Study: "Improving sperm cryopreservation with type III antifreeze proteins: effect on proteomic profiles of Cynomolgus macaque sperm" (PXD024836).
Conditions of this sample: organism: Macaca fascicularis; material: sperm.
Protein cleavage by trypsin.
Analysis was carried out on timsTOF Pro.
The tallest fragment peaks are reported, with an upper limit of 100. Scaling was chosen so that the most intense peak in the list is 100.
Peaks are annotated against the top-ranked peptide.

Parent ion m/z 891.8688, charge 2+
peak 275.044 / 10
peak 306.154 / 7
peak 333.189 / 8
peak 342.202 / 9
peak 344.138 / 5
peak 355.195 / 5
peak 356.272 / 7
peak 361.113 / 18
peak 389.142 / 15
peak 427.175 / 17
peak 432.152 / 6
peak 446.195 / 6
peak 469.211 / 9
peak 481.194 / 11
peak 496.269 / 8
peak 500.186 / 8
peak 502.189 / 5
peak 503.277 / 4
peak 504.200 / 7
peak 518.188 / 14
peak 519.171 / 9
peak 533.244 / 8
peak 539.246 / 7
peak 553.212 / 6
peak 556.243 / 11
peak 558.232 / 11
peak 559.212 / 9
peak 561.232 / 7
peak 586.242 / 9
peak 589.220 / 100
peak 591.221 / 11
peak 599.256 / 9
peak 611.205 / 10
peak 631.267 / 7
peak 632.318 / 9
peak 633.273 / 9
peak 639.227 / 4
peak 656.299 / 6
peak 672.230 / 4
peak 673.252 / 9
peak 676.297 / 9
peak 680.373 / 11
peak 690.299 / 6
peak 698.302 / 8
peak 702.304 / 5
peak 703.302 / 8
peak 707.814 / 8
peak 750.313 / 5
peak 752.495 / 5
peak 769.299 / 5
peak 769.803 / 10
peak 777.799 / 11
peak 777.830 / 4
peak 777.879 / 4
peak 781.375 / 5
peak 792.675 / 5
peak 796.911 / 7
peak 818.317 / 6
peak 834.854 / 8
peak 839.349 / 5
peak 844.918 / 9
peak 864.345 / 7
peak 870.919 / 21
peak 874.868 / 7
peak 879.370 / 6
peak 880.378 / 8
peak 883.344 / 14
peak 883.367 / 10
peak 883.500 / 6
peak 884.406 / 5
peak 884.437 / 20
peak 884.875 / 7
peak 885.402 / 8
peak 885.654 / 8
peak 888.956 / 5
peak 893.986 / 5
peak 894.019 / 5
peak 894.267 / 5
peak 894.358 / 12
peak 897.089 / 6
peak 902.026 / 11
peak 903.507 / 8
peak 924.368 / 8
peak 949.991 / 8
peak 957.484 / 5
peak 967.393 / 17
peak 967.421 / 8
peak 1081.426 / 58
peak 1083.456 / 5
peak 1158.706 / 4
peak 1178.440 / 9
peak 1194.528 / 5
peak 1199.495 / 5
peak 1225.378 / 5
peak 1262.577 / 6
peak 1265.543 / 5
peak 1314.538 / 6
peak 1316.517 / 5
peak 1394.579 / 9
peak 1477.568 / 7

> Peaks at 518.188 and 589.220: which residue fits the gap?
That is a gap of 71.032, so it matches alanine (A) (residue mass 71.037).

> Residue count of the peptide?
A total of 15 residues.

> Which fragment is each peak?
y_2 at 306.15; y_3 at 469.21; y_4 at 556.24; y_6 at 750.31; y_7 at 879.37; y_9 at 1081.43; y_10 at 1194.53; y_11 at 1265.54; y_11²⁺ at 633.27; y_12 at 1394.58; y_13²⁺ at 777.80; b_3 at 389.14; b_4 at 518.19; b_5 at 589.22; b_6 at 702.30; b_12 at 1314.54; b_13 at 1477.57; y_13-NH3²⁺ at 769.30; b_4-H2O at 500.19; parent-NH3²⁺ at 883.37; internal C(cam)EA at 361.11

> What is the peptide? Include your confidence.
- DLC(cam)EAIDSEGHSYMR, probability 99%

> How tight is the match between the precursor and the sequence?
The m/z should be 891.8747 in theory, so the error is -6.6 ppm.

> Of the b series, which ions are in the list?
b3, b4, b5, b6, b12 and b13.